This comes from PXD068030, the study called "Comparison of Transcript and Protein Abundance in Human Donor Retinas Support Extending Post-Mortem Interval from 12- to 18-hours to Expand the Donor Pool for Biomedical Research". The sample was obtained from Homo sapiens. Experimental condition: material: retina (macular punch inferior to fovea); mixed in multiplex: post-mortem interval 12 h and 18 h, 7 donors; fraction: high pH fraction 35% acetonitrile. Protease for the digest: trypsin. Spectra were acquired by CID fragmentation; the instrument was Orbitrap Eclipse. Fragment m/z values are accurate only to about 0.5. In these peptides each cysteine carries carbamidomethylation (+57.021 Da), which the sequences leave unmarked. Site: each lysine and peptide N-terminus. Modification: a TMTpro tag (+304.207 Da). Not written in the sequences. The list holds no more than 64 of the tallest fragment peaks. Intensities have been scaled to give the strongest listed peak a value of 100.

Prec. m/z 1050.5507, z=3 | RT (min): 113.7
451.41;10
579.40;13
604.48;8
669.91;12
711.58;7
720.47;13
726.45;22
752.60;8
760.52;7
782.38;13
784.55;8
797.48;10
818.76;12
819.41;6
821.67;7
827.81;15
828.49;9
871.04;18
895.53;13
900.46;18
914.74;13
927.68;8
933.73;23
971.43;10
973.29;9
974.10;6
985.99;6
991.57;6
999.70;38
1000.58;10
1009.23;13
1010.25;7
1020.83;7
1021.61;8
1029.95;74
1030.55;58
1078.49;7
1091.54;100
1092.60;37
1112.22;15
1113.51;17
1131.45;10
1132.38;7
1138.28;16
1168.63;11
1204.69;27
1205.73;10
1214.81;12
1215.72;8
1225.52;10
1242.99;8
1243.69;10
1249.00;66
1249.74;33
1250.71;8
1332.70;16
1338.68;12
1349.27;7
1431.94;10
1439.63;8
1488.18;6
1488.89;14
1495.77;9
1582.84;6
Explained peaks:
669.91	b10(2+)
760.52	b5
782.38	y6
784.55	b12(2+)
827.81	b13(2+)
895.53	y7
900.46	b14-18(2+)
991.57	b7
1029.95	b16(2+)
1091.54	y9
1092.60	y9 isotope
1204.69	y10
1205.73	y10 isotope
1225.52	b9
1332.70	y11
1338.68	b10
1349.27	b22-18(2+)
1431.94	b23(2+)
1439.63	b11
1488.18	b24(2+)
1495.77	y12
1582.84	y13
Candidates: {"PTGSICASFLTQSYQLPVLDTMFLR": "confident, 99%"}
Molecular formula: C136[13C]7H226N32[15N]2O41S2
Calculated mass: 3148.6262 Da
Bonds covered: 14 of 24
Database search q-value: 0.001
Protein match: Soluble lamin-associated protein of 75 kDa (FAM169A, Q9Y6X4)
Location: 162-186
Organism: Homo sapiens
Measured neutral mass: 3148.630 Da